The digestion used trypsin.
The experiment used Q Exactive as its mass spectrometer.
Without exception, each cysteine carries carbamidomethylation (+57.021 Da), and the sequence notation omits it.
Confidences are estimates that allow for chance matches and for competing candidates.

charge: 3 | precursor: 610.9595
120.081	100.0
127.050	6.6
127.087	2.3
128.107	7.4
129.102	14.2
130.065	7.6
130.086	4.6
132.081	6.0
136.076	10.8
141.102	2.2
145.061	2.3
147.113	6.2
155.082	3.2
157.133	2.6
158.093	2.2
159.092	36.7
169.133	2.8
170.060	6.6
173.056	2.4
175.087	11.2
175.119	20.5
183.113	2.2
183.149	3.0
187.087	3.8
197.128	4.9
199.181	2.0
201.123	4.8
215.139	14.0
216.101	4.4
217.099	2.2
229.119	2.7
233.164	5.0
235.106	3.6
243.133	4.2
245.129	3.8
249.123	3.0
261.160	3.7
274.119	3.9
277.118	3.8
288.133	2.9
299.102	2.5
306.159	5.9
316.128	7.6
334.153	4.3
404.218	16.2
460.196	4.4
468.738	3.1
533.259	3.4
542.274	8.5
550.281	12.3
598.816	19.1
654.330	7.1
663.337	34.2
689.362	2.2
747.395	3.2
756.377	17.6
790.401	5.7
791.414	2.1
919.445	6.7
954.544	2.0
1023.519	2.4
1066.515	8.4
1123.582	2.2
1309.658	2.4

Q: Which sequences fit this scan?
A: GDFWEIFETRPFMR - 99%

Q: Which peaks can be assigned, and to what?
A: 120.081 F immonium | 145.061 a2 | 158.093 y1-NH3 | 159.092 W immonium | 173.056 b2 | 175.119 y1 | 215.139 internal-EI-CO | 233.164 internal-IF-CO | 243.133 internal-EI | 245.129 internal-PF | 249.123 internal-FE-CO | 261.160 internal-IF | 277.118 internal-FE | 288.133 internal-WE-CO | 306.159 y2 | 316.128 internal-WE | 334.153 internal-FW | 404.218 y6^2 | 468.738 y7^2 | 533.259 y4-NH3 | 542.274 y8^2 | 550.281 y4 | 598.816 y9^2 | 654.330 y10-H2O^2 | 663.337 y10^2 | 689.362 y5-NH3 | 756.377 y11^2 | 790.401 y6-NH3 | 919.445 y7-NH3 | 1066.515 y8-NH3

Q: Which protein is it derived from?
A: Uncharacterized protein (TDE_2741, Q73J35), residues 94 to 107.

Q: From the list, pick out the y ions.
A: y1, y2, y4, y6, y7, y8, y9, y10 and y11.